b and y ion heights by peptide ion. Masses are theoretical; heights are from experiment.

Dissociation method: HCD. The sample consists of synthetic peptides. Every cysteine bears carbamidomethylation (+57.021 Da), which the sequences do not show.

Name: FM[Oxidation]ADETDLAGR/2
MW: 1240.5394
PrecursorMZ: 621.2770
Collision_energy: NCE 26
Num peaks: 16
232.140 4 y2
295.111 28 b2
303.178 7 y3
366.148 9 b3
416.262 6 y4
481.175 5 b4
531.289 5 y5
547.743 12 y10++
610.218 2 b5
632.336 14 y6
761.379 14 y7
826.292 1 b7
876.406 26 y8
939.376 1 b8
947.443 100 y9
1094.478 4 y10

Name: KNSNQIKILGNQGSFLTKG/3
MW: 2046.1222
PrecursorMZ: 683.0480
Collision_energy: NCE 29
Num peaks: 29
204.134 100 y2
243.145 22 b2
305.182 56 y3
418.266 22 y4
463.775 67 b8++
520.317 56 b9++
565.334 22 y5
572.279 33 b5
605.849 11 b11++
652.366 22 y6
669.878 11 b12++
681.891 11 y13++
685.363 100 b6
709.388 56 y7
738.433 11 y14++
741.905 22 b14++
813.458 33 b7
815.439 44 b15++
837.446 22 y8
871.981 67 b16++
902.999 44 y17++
922.505 67 b17++
926.542 22 b8
951.489 44 y9
960.021 100 y18++
1008.511 100 y10
1121.595 56 y11
1234.679 22 y12
1362.774 11 y13

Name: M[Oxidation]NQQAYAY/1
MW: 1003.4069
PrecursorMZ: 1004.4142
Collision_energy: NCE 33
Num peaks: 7
253.118 5 y2
262.086 68 b2
390.144 100 b3
518.203 69 b4
589.240 75 b5
752.303 7 b6
823.340 4 b7

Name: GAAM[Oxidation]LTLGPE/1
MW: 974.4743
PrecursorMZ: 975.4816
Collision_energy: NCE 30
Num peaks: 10
200.103 28 b3
245.113 74 y2
302.135 91 y3
347.138 100 b4
460.222 61 b5
516.266 37 y5
561.270 87 b6
629.350 33 y6
674.354 57 b7
731.376 30 b8

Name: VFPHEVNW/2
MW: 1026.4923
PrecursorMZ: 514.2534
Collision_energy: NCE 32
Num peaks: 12
205.097 72 y1
247.144 39 b2
319.140 24 y2
344.197 4 b3
481.256 9 b4
547.251 3 y4
610.298 43 b5
684.310 19 y5
709.367 32 b6
781.363 100 y6
823.410 33 b7
928.431 9 y7

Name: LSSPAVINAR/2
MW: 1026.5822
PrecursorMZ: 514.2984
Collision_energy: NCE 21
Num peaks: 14
201.123 14 b2
288.155 5 b3
360.199 7 y3
370.724 99 y7++
414.240 100 y8++
456.245 3 b5
457.756 3 y9++
473.283 20 y4
555.314 4 b6
572.352 13 y5
643.389 8 y6
740.441 42 y7
827.473 21 y8
914.505 9 y9